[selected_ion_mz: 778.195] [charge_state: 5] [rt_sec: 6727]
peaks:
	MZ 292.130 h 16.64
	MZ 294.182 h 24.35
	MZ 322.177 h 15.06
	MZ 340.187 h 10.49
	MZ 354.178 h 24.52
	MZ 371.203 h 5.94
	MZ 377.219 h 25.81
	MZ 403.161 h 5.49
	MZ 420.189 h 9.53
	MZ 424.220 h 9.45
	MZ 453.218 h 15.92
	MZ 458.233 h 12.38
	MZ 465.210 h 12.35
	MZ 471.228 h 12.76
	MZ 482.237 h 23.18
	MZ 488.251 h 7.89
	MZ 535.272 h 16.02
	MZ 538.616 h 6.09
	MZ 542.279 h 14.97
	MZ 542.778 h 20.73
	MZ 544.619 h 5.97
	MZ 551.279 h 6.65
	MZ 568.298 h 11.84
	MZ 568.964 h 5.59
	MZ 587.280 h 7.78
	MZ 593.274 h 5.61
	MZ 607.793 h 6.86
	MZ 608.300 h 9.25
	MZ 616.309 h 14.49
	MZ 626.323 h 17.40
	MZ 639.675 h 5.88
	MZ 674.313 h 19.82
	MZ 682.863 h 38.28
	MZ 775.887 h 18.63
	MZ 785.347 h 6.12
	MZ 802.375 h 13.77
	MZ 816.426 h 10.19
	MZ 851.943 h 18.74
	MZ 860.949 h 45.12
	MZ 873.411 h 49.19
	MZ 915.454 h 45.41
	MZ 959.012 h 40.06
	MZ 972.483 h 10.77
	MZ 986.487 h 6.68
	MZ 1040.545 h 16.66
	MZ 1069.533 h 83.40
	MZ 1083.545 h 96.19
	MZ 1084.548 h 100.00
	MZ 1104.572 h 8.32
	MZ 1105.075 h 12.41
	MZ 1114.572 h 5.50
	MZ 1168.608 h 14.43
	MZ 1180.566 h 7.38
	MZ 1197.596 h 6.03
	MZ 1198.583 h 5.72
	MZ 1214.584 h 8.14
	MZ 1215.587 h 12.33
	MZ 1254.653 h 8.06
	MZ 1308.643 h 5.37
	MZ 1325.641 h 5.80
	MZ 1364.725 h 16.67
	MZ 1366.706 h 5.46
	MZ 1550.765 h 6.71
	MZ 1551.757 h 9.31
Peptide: RPLEQQQPHHIPTSAPVYQQPQQQPVAQSYGGYK via the M+1 peak - 90%
Modifications: none | Share of listed intensity explained: 65% | Protein: LIM and SH3 domain protein 1 (LASP1, Q14847) | Residues: 154-187 | Residues whose order the peaks leave open: R1-H9, P12-A15, P16-V17, P21-Q22, G31-K34
Marked peaks:
y19^2+: 1083.55
y10: 1069.53
y8: 873.41
b15^2+: 860.95
b17^2+: 959.01
b11^2+: 682.86
int. QQP: 354.18
int. QQQP: 482.24
y6: 674.31
b15-H2O^2+: 851.94
y14^2+: 775.89
b10^2+: 626.32
b11: 1364.73
b18^2+: 1040.55
int. YQ: 292.13
y10^2+: 535.27
int. PLE-H2O: 322.18
int. PVYQQ: 616.31
b20^2+: 1168.61
y7: 802.38
b19^2+ iso1: 1105.08
y9: 972.48
int. PLE: 340.19
b14-H2O^2+: 816.43
int. YQQ: 420.19
y4: 424.22
y14 iso1: 1551.76
b19^2+: 1104.57
int. PVYQ: 488.25
y5: 587.28
y11-NH3: 1180.57
y14: 1550.77
y7-NH3: 785.35
y11: 1197.60
b17^3+: 639.68
y12: 1325.64
b9: 1114.57

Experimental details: The analysed material came from Homo sapiens. Sample conditions: material: high-grade serous ovarian tumour tissue; clinical group: high-grade serous ovarian cancer. enzyme=trypsin. Fragmentation used: HCD.